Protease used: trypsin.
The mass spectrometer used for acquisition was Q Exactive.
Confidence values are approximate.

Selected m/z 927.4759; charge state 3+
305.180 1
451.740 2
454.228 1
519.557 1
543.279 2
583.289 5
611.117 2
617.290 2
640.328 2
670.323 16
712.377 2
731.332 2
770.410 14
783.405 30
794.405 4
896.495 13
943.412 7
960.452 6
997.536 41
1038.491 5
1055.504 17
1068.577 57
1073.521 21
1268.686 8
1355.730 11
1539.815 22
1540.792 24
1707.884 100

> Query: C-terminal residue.
K = lysine.

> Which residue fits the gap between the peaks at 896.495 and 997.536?
Measured gap 101.041 versus residue mass 101.048: a match to threonine (T).

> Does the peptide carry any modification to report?
No modifications to list.

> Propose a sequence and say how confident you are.
  TASQSAANTQIPAPSSSLATLISMFSAK, probability 0.99

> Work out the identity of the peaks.
y3 = 305.180; y5 = 583.289; y6 = 670.323; y7 = 783.405; y8 = 896.495; y9 = 997.536; y10 = 1068.577; y12 = 1268.686; y13 = 1355.730; y15 = 1539.815; y15++ = 770.410; y17 = 1707.884; b7 = 617.290; b8 = 731.332; b10 = 960.452; b11 = 1073.521; b10-NH3 = 943.412; b11-H2O = 1055.504; internal-PSSSLA = 543.279

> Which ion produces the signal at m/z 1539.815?
The peak at m/z 1539.815 comes from y15, that is, the last 15 residues (PSSSLATLISMFSAK), charge 1+.